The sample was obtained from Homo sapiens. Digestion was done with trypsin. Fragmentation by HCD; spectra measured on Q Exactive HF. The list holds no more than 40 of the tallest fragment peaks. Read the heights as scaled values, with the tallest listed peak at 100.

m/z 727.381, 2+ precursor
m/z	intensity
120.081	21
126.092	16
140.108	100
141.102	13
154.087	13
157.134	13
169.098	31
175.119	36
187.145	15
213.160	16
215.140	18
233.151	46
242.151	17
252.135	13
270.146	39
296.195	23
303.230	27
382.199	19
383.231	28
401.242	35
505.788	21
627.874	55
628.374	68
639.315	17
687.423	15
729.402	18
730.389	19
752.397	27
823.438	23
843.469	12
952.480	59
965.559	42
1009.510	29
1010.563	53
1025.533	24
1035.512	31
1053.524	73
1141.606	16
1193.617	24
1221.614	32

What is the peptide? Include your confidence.
1. [-17.0265]-QRLEEIAETPATI - 99%

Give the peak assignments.
1053.524 (b9), 952.480 (b8), 233.151 (y2), 270.146 (internal TPA), 401.242 (y4), 1221.614 (b11), 1035.512 (b9-H2O), 383.231 (y4-H2O), 752.397 (b6), 1025.533 (a9), 1193.617 (a11), 823.438 (b7), 215.140 (y2-H2O), 639.315 (b5), 252.135 (internal TPA-H2O)

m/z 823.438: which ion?
The peak at m/z 823.438 is the ion b7, which here means the first 7 residues (QRLEEIA), charge 1+.